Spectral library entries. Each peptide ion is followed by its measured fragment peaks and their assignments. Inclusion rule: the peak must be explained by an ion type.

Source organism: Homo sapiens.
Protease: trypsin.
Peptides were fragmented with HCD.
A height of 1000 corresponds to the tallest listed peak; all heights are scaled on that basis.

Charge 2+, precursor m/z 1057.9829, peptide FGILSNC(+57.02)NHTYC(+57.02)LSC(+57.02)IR
1049.472=1000 parent-NH3++|842.849=531 y13++|1072.489=448 y8|318.181=418 b3|1209.543=371 y9|1684.698=366 y13|535.264=329 y4|971.445=303 y7
808.373=248 y6|1048.977=247 parent-H2O++|448.231=198 y3|175.118=118 y1|1323.592=114 y10|1043.472=112 b9|1597.672=111 y12|834.341=109 y13-NH3++
1144.518=102 b10|890.879=83 y14-NH3++
Chance of being right: 99%